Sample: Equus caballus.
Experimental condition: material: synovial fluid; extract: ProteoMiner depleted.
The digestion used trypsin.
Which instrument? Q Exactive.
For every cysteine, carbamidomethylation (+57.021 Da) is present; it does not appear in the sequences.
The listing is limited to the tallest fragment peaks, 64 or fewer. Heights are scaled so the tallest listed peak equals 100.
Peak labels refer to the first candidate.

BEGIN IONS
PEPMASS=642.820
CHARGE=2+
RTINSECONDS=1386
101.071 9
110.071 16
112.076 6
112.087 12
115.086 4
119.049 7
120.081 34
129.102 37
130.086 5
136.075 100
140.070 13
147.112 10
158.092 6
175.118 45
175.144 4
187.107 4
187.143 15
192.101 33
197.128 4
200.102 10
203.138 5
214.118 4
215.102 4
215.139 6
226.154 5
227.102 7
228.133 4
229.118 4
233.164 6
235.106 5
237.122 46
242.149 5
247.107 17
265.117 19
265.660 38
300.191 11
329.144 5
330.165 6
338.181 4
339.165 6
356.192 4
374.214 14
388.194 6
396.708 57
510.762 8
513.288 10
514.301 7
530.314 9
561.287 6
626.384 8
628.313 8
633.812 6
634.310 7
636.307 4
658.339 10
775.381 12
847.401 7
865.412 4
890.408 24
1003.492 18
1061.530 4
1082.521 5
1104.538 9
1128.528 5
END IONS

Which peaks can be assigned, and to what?
mz,ion
101.071,Imm-Q
112.087,Imm-R-NH3
120.081,Imm-F
136.075,Imm-Y
158.092,y(1)-NH3
175.118,y(1)
187.143,internal TL-CO
197.128,internal TL-H2O
200.102,internal AQ
215.139,internal TL
229.118,internal LD
237.122,a(2)
247.107,b(2)-H2O
265.117,b(2)
330.165,internal TLD
374.214,y(3)
388.194,y(6)-NH3++
396.708,y(6)++
510.762,y(8)++
513.288,y(4)-NH3
530.314,y(4)
561.287,y(9)++
628.313,y(5)-NH3
633.812,parent-H2O++
634.310,parent-NH3++
775.381,y(6)-NH3
890.408,y(7)-NH3
1003.492,y(8)-NH3
1104.538,y(9)-NH3

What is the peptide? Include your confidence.
1. YTLDFDRAQR | almost certain, 99%